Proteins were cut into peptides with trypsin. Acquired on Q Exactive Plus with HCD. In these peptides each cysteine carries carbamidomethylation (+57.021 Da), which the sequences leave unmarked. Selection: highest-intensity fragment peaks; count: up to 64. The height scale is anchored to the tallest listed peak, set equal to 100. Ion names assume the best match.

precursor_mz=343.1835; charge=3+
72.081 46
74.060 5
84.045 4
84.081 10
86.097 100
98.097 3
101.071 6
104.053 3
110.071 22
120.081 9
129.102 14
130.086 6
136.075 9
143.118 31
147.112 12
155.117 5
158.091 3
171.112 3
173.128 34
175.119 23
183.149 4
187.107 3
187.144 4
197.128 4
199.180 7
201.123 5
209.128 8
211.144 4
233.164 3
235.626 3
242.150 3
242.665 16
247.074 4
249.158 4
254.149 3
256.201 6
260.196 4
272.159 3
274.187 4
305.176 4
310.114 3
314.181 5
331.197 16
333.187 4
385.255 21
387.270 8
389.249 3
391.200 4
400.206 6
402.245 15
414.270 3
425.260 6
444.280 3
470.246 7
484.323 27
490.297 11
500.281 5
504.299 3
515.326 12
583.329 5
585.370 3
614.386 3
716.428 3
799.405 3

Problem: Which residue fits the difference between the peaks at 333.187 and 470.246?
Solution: Difference 137.059, in line with histidine (H) (residue mass 137.059).

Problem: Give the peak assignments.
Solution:
* 175.119 = y1 +R
* 333.187 = y3 +SA
* 470.246 = y4 +H
* 235.626 = y4 2+
* 583.329 = y5 +I
* 158.091 = y1-NH3
* 72.081 = imm(V)
* 86.097 = imm(L/I)
* 104.053 = imm(M)
* 110.071 = imm(H)

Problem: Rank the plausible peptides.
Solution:
- VMDVIHSAR (0.95)

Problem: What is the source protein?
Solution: CDP-diacylglycerol--glycerol-3-phosphate 3-phosphatidyltransferase, mitochondrial (Pgs1, Q8BHF7), residues 304 to 312.

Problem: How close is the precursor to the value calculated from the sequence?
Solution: We calculate m/z 343.1833, so the error is +0.6 ppm.